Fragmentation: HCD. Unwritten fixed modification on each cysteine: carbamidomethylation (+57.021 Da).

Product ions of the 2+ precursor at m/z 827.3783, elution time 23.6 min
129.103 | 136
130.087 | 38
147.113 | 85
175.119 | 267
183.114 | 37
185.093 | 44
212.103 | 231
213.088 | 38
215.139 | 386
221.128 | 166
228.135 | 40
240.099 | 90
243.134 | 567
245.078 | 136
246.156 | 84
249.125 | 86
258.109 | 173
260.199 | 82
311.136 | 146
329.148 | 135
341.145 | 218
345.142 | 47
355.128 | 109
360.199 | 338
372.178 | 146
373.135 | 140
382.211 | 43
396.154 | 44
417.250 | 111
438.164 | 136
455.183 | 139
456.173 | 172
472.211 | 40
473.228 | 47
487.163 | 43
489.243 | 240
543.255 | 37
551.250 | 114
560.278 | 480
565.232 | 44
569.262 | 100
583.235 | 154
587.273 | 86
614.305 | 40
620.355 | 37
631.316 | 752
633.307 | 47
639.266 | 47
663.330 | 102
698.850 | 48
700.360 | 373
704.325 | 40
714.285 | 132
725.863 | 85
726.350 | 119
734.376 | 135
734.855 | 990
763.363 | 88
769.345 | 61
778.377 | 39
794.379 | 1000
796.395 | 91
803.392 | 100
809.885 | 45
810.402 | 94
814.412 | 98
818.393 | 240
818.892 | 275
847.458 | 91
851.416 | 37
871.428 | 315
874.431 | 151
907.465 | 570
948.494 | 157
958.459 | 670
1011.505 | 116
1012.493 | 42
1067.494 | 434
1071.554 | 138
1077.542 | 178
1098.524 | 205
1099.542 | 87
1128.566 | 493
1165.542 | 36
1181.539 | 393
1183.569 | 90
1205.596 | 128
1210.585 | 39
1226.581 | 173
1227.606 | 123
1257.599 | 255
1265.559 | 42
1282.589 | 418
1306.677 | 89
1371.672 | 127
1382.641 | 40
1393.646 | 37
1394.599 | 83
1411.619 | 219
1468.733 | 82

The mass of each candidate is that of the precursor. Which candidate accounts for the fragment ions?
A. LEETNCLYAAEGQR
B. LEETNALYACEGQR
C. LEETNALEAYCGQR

A. Matches (b and y ions) = 15 for A, 12 for B and 10 for C.

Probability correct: 99%
Fragment assignments: 175.119: y1+; 215.139: a2+; 240.099: AEG-H2O internal; 243.134: b2+; 258.109: AEG internal; 329.148: AAEG internal; 345.142: ETN internal; 360.199: y3+; 372.178: b3+; 472.211: y4-NH3+; 473.228: b4+; 489.243: y4+; 543.255: y5-NH3+; 560.278: y5+; 569.262: b5-H2O+; 587.273: b5+; 631.316: y6+; 794.379: y7+; 907.465: y8+; 1067.494: y9+; 1181.539: y10+; 1265.559: y11-NH3+; 1282.589: y11+; 1394.599: y12-NH3+; 1411.619: y12+